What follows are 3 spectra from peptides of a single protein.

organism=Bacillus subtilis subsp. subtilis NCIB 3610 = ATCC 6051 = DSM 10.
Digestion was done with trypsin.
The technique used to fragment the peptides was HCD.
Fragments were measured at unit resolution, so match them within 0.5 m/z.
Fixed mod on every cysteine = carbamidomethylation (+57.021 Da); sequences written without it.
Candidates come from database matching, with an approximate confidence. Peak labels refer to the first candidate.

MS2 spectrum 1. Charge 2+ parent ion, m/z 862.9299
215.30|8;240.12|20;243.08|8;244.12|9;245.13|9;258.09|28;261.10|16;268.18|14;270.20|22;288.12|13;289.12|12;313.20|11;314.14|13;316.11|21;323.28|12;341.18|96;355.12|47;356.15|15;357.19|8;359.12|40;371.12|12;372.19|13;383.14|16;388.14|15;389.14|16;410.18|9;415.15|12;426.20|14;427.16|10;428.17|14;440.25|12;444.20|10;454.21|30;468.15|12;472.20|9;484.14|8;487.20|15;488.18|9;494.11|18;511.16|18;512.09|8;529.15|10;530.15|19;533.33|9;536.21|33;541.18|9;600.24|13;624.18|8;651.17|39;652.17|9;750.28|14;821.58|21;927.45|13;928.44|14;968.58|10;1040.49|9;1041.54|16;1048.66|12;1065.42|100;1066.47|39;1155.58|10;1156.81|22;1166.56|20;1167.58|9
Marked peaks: y2 261.10, y3 389.14, y4 536.21, y5 651.17, y6 750.28, y8 968.58, y9 1065.42, y9++ 533.33, y10 1166.56, b3 258.09, b4 359.12, b5 472.20, y2-H2O 243.08, y2-NH3 244.12, y3-H2O 371.12, y3-NH3 372.19, b3-H2O 240.12, b4-H2O 341.18, b5-H2O 454.21, b6-H2O 541.18, a5 444.20, y5 iso1 652.17, y9 iso1 1066.47, y10 iso1 1167.58
Match: ADATISTPFAVDFQNK (prob. 99%)

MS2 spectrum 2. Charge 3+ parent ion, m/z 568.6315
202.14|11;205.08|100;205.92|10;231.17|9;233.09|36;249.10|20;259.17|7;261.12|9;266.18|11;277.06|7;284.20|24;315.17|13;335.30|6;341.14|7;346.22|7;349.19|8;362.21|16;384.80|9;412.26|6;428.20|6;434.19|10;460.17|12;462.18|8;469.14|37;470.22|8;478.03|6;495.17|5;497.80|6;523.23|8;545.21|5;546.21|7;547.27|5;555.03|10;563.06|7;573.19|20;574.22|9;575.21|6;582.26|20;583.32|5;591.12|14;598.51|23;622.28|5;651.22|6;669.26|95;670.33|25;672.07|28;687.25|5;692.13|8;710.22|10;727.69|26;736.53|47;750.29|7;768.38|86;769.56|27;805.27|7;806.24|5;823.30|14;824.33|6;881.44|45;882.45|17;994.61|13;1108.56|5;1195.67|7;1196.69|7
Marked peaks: y2 284.20, y4 469.14, y5 582.26, y6 669.26, y6++ 335.30, y7 768.38, y7++ 384.80, y8 881.44, y9 994.61, y9++ 497.80, y10 1108.56, y10++ 555.03, y11 1195.67, y11++ 598.51, y12++ 672.07, y13++ 736.53, b2 233.09, b3 362.21, b6 710.22, b7 823.30, y2-H2O 266.18, y6-H2O 651.22, b6-H2O 692.13, b7-H2O 805.27, a2 205.08, y4 iso1 470.22, y5 iso1 583.32, y6 iso1 670.33, y7 iso1 769.56, b7 iso1 824.33, y8 iso1 882.45
Match: TMEFSNLLVSLGQHK (prob. 99%)

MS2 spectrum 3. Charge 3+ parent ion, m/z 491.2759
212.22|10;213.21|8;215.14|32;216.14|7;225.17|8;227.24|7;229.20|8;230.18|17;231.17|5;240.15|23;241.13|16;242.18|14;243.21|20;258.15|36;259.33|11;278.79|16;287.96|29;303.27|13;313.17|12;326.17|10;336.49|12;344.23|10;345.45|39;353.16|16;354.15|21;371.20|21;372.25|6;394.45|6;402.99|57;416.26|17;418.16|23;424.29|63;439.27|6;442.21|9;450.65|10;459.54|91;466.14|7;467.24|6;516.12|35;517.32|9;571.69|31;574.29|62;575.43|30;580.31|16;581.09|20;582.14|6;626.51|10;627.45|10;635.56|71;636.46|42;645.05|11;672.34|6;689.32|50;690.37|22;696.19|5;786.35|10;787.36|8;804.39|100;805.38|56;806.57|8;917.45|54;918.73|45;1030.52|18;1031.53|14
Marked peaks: y2 303.27, y3 416.26, y5 574.29, y6 689.32, y6++ 345.45, y7 804.39, y7++ 402.99, y8 917.45, y8++ 459.54, y9 1030.52, y9++ 516.12, y10++ 580.31, b3 313.17, b4 442.21, y6-NH3 672.34, y5 iso1 575.43, y6 iso1 690.37, y7 iso1 805.38, y9 iso1 1031.53
Match: ALQEIIDDGTLKR (prob. 99%)

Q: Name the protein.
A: L-cystine-binding protein TcyK (tcyK, O34852).

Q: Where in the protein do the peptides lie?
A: TMEFSNLLVSLGQHK (82-96), ADATISTPFAVDFQNK (192-207), ALQEIIDDGTLKR (243-255).

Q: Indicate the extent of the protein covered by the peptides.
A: They cover 16% of the protein, 44 of its 270 residues.